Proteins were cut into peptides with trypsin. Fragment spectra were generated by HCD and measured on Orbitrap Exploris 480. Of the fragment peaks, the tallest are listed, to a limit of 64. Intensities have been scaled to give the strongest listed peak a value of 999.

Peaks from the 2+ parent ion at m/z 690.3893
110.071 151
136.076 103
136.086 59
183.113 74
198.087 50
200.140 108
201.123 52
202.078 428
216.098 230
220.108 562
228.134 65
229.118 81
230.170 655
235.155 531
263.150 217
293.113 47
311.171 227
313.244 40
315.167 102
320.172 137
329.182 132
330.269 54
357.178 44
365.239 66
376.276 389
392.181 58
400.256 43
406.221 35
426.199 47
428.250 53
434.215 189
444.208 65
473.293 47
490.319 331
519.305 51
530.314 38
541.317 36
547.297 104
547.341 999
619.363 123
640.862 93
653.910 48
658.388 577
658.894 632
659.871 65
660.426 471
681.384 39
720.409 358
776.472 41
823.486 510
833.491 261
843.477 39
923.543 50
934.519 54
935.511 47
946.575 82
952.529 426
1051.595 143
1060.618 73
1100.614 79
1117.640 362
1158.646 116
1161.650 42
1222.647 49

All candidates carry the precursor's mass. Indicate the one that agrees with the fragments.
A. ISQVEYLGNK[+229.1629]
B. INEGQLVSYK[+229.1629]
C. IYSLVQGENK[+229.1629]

(A)

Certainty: 0.99
Identified fragments: 136.08 imm(Y) | 183.11 b2-H2O | 201.12 b2 | 230.17 intact tag | 311.17 b3-H2O | 315.17 int(SQV) | 329.18 b3 | 357.18 int(QVE) | 376.28 y1 | 392.18 int(VEY) | 400.26 a4 | 428.25 b4 | 444.21 int(SQVE) | 473.29 y2-NH3 | 490.32 y2 | 530.31 y3-NH3 | 547.34 y3 | 660.43 y4 | 681.38 prec-H2O++ | 823.49 y5 | 934.52 y6-H2O | 935.51 y6-NH3 | 952.53 y6 | 1051.60 y7 | 1161.65 y8-H2O